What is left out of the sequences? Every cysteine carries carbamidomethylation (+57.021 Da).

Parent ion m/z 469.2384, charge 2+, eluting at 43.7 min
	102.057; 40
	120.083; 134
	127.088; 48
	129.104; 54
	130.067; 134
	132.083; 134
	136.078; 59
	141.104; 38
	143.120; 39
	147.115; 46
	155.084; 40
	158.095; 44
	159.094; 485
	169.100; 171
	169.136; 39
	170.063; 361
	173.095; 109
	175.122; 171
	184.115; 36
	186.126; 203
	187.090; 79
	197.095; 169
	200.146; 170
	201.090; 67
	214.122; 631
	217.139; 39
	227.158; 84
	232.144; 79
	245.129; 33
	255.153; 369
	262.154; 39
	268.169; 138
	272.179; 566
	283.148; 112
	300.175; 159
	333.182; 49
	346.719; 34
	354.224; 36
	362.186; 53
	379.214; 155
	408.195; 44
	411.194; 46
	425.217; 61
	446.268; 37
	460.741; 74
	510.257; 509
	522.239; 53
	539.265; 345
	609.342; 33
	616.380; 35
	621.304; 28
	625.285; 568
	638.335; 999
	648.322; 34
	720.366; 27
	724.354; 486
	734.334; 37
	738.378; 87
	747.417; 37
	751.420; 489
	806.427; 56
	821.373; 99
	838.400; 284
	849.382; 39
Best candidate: VNVDMFGR
Confidence: firm, 99%
Precursor mass error: +14.4 ppm; Explained intensity: 36%; Bonds covered: 7 of 7; Source protein: Transcription termination/antitermination protein NusG (nusG, A0AAW8RAJ9); Location: 161-168; Species: Carnobacterium divergens
Peak identities: 175.122 (y(1) +R); 232.144 (y(2) +G); 379.214 (y(3) +F); 510.257 (y(4) +M); 625.285 (y(5) +D); 724.354 (y(6) +V); 838.400 (y(7) +N); 214.122 (b(2) +VN); 158.095 (y(1)-NH3); 362.186 (y(3)-NH3); 821.373 (y(7)-NH3); 197.095 (b(2)-NH3); 411.194 (b(4)-NH3); 186.126 (a(2)); 120.083 (immonium F)

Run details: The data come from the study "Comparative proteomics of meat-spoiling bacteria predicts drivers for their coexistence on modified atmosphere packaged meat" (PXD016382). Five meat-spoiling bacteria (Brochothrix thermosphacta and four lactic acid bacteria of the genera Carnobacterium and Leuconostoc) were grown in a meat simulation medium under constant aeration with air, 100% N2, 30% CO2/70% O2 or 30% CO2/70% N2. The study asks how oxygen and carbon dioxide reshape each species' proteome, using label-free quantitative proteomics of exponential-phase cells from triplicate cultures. Experimental condition: material: bacterial cells; medium: meat simulation medium; time: exponential growth phase. Protease: trypsin. The mass spectrometer used was Q Exactive HF-X, with HCD as the fragmentation method.